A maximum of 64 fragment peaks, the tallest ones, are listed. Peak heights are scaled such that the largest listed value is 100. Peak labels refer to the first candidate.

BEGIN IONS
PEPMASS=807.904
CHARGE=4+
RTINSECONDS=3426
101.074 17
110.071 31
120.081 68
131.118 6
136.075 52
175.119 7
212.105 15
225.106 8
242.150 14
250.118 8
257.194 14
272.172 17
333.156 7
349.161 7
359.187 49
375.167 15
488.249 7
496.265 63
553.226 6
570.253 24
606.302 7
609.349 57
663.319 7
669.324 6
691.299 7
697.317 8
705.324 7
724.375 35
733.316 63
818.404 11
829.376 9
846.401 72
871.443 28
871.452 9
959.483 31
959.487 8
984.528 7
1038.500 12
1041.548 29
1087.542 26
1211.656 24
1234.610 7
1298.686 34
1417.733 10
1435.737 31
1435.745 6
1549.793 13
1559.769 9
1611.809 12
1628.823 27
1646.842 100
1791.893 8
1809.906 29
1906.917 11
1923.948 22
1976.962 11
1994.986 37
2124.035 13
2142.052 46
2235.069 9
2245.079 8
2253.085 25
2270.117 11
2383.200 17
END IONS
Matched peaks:
175.119  y1 +R
272.172  y2 +P
496.265  y4 +HS
609.349  y5 +I
724.375  y6 +D
871.443  y7 +F
984.528  y8 +L
1041.548  y9 +G
1211.656  y11 +GL
1298.686  y12 +S
1435.745  y13 +H
1549.793  y14 +N
1646.842  y15 +P
1809.906  y16 +Y
1923.948  y17 +N
1994.986  y18 +A
2142.052  y19 +F
2270.117  y20 +Q
2383.200  y21 +L
1435.737  y25^2
570.253  b5
733.316  b6 +Y
846.401  b7 +I
959.483  b8 +L
1087.542  b9 +Q
1234.610  b10 +F
2245.079  b20
1417.733  y13-H2O
1628.823  y15-H2O
1791.893  y16-H2O
1906.917  y17-NH3
1976.962  y18-H2O
2124.035  y19-H2O
2253.085  y20-NH3
553.226  b5-NH3
829.376  b7-NH3
705.324  a6
818.404  a7
212.105  int PN
242.150  int LQ
333.156  int FAN
349.161  int PNH
375.167  int PNY
488.249  int PNYI
606.302  int PNHSGL
110.071  imm(H)
120.081  imm(F)
136.075  imm(Y)
Best candidate: KDDPNYILQFANYPNHSGLGLFDIHSPR, probability 99%
Modifications: none; Explained intensity: 87%; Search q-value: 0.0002; Measured neutral mass: 3227.587 Da

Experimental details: Proteins were cut into peptides with trypsin.